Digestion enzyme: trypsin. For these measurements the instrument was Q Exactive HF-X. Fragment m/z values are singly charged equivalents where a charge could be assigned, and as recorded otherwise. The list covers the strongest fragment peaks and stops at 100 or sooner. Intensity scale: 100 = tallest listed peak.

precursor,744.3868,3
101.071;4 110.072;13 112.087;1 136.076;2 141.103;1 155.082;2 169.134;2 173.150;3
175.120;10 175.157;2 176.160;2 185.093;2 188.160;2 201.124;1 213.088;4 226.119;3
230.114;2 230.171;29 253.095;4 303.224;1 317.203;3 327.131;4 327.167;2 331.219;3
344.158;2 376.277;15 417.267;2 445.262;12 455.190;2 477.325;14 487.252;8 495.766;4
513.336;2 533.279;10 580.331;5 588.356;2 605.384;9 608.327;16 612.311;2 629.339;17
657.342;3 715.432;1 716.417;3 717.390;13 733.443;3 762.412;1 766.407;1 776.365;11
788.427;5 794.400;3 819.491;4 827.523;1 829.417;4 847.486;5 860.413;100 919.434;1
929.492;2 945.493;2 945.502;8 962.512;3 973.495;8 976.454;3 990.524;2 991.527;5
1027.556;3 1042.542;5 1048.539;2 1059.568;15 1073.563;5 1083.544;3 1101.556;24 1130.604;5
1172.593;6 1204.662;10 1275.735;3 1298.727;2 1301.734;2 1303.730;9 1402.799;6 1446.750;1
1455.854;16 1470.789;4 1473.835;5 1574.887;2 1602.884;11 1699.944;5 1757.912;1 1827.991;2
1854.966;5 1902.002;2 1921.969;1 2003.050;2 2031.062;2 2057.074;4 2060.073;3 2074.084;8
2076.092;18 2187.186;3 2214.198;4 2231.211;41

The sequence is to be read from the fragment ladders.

A neutral mass of 2230.139 Da follows from the precursor at m/z 744.3868 with charge 3+.

y series | from C-terminus | start H2O + H+ (19.018):
y1 376.277: +357.259 = K(+229.16)
y2 477.325: +101.048 = T
y3 605.384: +128.059 = Q
y4 733.443: +128.059 = Q
y5 847.486: +114.043 = N
y6 962.512: +115.026 = D
y7 1059.568: +97.056 = P
y8 1130.604: +71.036 = A
Intact peptide (MH+) less the final y ion: 1100.54 = a gap of unknown composition

The b series is read from the N-terminus and starts from a proton (1.007):
b1 317.203: +316.196 = S with the terminal +229.16
b2 445.262: +128.059 = Q
b3 608.327: +163.065 = Y
b5 860.413: +252.086 = possibly D + H
b6 973.495: +113.082 = L/I
b7 1101.556: +128.061 = Q
b8 1172.593: +71.037 = A

Result: (tmt)-SQY<252.086>LQAPDNQQTK(tmt), incomplete where a mass is shown. Any L could be I.

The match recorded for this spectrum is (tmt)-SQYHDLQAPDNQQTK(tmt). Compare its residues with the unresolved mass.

HD accounts for the 252.086 gap (calc. 252.086).
Its calculated mass is 2230.138 Da, and the precursor gives 2230.139.

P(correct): 99%
Labelled peaks:
- b5, 860.413
- cleaved tag, 230.171
- b7, 1101.556
- b3, 608.327
- y1, 376.277
- y7, 1059.568
- y2, 477.325
- Imm-H, 110.072
- b2, 445.262
- y3, 605.384
- b6++, 487.252
- a6, 945.502
- b6, 973.495
- b8, 1172.593
- a7, 1073.563
- y8, 1130.604
- y7-NH3, 1042.542
- y5, 847.486
- a3, 580.331
- internal HD, 253.095
- internal PDN, 327.131
- internal PD, 213.088
- Imm-Q, 101.071
- y6, 962.512
- b7-H2O, 1083.544
- y4, 733.443
- y4-NH3, 716.417
- b1, 317.203
- internal PDNQ, 455.190
- internal PD-CO, 185.093
- y3-NH3, 588.356
- y6-NH3, 945.493
- Imm-Y, 136.076
- a2, 417.267
- internal QT, 230.114
- y4-H2O, 715.432
- b14-H2O++, 919.434